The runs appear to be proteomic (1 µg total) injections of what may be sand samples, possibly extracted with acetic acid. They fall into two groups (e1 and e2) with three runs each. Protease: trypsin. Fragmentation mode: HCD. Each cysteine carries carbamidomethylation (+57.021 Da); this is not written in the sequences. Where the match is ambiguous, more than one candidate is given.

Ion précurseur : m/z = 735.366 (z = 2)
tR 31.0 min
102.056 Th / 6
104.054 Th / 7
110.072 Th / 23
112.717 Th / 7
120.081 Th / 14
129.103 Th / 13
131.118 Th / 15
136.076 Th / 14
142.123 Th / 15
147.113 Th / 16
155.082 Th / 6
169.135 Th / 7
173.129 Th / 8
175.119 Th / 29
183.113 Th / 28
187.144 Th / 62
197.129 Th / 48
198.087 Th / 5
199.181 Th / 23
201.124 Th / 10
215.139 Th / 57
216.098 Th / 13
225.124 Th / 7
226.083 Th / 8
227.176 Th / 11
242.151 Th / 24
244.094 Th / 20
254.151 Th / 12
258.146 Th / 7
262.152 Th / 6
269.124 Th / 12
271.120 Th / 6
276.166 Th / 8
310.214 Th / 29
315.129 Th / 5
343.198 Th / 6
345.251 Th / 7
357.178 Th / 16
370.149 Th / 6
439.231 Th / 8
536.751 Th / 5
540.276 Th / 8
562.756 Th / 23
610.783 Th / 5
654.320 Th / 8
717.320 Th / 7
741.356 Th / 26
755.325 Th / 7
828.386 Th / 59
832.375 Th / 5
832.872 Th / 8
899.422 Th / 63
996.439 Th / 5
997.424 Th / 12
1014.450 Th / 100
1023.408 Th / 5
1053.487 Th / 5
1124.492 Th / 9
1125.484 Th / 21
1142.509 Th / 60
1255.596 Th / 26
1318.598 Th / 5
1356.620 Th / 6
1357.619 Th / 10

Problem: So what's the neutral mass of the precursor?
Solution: That works out to 1468.717 Da: (m/z − 1.00728) × 2.

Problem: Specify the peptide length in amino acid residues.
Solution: A total of 13 residues.

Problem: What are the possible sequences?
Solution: ITLQDASSNTYTR 99%

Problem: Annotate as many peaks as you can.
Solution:
175.119 y1 +R
276.166 y2 +T
439.231 y3 +Y
540.276 y4 +T
654.320 y5 +N
741.356 y6 +S
828.386 y7 +S
899.422 y8 +A
1014.450 y9 +D
1142.509 y10 +Q
1255.596 y11 +L
215.139 b2 +IT
996.439 y9-H2O
997.424 y9-NH3
1124.492 y10-H2O
1125.484 y10-NH3
562.756 y10-H2O^2
197.129 b2-H2O
310.214 b3-H2O
187.144 a2
198.087 int NT-H2O
216.098 int NT
242.151 int LQ
244.094 int QD
315.129 int QDA
343.198 int TLQ
357.178 int LQD
136.076 immonium Y

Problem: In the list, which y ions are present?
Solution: y1, y2, y3, y4, y5, y6, y7, y8, y9, y10 and y11.

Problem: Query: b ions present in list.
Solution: b2.

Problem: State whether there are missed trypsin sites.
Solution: Zero missed sites.